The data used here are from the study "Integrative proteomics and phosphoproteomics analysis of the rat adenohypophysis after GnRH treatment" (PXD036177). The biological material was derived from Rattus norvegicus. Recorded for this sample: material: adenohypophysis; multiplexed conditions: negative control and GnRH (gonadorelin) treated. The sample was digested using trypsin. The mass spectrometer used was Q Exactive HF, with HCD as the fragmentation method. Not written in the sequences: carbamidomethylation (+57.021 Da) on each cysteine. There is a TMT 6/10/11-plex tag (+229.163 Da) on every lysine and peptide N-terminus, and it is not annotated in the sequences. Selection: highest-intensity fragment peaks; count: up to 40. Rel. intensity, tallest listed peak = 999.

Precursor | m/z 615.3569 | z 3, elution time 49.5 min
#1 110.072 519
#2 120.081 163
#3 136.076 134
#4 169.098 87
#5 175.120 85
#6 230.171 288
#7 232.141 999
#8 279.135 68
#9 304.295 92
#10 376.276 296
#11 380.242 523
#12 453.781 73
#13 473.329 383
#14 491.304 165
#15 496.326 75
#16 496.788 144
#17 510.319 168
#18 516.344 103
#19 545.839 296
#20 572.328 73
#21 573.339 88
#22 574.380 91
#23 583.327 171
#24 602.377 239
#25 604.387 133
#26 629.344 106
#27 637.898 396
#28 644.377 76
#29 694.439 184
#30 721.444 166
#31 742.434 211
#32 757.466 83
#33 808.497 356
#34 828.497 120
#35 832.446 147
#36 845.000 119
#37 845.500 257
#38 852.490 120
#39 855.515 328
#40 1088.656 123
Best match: GAVDGILHMFTPK [high, 99%]
Modifications: only the fixed ones
Chemical formula: C79[13C]8H140N18[15N]2O21S
Calculated mass: 1843.0432 Da
Intensity explained: 35%
Backbone bonds with an ion: 9 of 12
Taxon: Rattus norvegicus
Order not shown by the fragments: G1-D4
Peaks accounted for:
110.072  imm(H)
120.081  imm(F)
230.171  tag ion
376.276  y1
473.329  y2
496.788  b8 2+
572.328  b4
574.380  y3
629.344  b5
721.444  y4
742.434  b6
852.490  y5
855.515  b7